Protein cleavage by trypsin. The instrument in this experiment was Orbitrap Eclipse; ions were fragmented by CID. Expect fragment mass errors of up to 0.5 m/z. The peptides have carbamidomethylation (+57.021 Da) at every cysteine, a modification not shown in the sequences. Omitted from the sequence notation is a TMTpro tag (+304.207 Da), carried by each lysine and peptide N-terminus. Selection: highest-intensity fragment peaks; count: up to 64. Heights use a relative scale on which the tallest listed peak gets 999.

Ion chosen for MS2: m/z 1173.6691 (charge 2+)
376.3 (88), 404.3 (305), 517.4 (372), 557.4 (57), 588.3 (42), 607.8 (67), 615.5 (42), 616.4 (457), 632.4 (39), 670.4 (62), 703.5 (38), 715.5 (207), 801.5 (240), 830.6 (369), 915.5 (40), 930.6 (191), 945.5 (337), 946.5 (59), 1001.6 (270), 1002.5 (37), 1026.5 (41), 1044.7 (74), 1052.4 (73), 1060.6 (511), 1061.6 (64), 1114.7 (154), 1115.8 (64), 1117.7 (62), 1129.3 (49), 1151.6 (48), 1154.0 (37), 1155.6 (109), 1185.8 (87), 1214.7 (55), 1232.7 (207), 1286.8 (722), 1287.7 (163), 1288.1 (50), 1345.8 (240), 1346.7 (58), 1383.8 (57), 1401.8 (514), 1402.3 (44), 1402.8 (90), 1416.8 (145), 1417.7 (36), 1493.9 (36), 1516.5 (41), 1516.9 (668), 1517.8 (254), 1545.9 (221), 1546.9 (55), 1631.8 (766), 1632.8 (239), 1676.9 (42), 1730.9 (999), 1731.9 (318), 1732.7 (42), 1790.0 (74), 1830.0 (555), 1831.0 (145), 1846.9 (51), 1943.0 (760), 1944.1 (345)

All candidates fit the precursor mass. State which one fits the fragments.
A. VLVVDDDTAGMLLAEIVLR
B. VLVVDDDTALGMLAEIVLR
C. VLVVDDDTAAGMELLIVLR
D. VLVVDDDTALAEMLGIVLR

D, VLVVDDDTALAEMLGIVLR.

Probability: 0.99
Annotated peaks: 376.3 -> a1, 404.3 -> b1, 517.4 -> b2, 557.4 -> y5, 588.3 -> a3, 616.4 -> b3, 670.4 -> y6, 715.5 -> b4, 801.5 -> y7, 830.6 -> b5, 915.5 -> y17^2, 930.6 -> y8, 945.5 -> b6, 946.5 -> b6 isotope, 1001.6 -> y9, 1002.5 -> y9 isotope, 1060.6 -> b7, 1061.6 -> b7 isotope, 1114.7 -> y10, 1115.8 -> y10 isotope, 1185.8 -> y11, 1214.7 -> b9-H2O, 1232.7 -> b9, 1286.8 -> y12, 1287.7 -> y12 isotope, 1345.8 -> b10, 1346.7 -> b10 isotope, 1383.8 -> y13-H2O, 1401.8 -> y13, 1416.8 -> b11, 1417.7 -> b11 isotope, 1516.9 -> y14, 1517.8 -> y14 isotope, 1545.9 -> b12, 1546.9 -> b12 isotope, 1631.8 -> y15, 1632.8 -> y15 isotope, 1676.9 -> b13, 1730.9 -> y16, 1731.9 -> y16 isotope, 1790.0 -> b14, 1830.0 -> y17, 1831.0 -> y17 isotope, 1846.9 -> b15, 1943.0 -> y18, 1944.1 -> y18 isotope